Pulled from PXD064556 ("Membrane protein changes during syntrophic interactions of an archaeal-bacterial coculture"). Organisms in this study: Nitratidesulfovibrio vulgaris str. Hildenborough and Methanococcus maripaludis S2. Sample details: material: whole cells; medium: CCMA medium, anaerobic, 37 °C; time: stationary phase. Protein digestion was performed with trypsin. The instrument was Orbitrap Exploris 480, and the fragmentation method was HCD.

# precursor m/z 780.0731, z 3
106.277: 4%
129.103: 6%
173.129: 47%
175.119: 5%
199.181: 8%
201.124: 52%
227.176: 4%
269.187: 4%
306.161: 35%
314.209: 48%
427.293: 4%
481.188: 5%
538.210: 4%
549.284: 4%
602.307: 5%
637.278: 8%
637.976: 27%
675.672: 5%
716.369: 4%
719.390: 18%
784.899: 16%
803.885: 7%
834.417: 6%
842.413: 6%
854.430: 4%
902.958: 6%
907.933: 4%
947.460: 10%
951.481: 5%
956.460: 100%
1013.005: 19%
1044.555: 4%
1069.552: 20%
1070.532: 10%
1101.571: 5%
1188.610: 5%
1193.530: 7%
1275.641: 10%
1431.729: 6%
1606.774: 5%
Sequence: TVIIPMDHGVSSGPLDGIKDMR (toss-up); or TVIIPMDHGVSSGPLDGLKDMR (toss-up)
Identified fragments for the first candidate: 173.129 = a2, 175.119 = y1, 199.181 = int II-28, 201.124 = b2, 227.176 = int II, 306.161 = y2, 314.209 = b3, 427.293 = b4, 481.188 = int PMDH, 538.210 = int PMDHG, 549.284 = y4, 637.278 = int PMDHGV, 675.672 = y19^3+, 716.369 = y14^2+, 719.390 = y6, 784.899 = y15^2+, 834.417 = y7, 842.413 = y16^2+, 907.933 = y17^2+, 947.460 = y18-18^2+, 956.460 = y18^2+, 1013.005 = y19^2+, 1044.555 = y9, 1069.552 = y20^2+, 1101.571 = y10, 1188.610 = y11, 1275.641 = y12, 1431.729 = y14